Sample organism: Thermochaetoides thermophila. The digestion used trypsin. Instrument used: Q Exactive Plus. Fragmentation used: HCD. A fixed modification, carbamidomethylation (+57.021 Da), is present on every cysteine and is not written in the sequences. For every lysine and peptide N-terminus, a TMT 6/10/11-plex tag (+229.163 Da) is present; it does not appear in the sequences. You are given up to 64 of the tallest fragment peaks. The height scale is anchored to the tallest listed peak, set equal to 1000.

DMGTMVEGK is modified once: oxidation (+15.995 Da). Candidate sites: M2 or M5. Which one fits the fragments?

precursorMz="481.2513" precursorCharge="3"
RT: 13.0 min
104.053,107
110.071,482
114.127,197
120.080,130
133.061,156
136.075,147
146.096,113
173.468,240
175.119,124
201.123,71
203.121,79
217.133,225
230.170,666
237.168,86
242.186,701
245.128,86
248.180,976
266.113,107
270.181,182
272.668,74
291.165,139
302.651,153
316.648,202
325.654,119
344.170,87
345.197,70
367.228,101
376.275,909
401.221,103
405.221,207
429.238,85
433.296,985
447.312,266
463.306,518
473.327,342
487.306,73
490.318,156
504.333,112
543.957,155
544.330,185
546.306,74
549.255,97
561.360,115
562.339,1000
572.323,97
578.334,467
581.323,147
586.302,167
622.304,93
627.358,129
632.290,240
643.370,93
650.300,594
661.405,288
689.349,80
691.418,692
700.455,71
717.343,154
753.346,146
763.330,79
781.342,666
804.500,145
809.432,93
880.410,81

On the basis of b3 at 549.255 and b4 at 650.300, the site that fits is M2, not M5. Site = M2; peptide = DM[Oxidation]GTMVEGK.

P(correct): 99%
Peak annotations:
m/z 376.275: y1
m/z 433.296: y2
m/z 562.339: y3
m/z 661.405: y4
m/z 345.197: b1
m/z 549.255: b3
m/z 650.300: b4
m/z 781.342: b5
m/z 880.410: b6
m/z 544.330: y3-H2O
m/z 272.668: y3-H2O^2
m/z 586.302: b4-CH4SO
m/z 632.290: b4-H2O
m/z 717.343: b5-CH4SO
m/z 763.330: b5-H2O
m/z 622.304: a4
m/z 753.346: a5
m/z 104.053: Imm-M
m/z 230.170: intact tag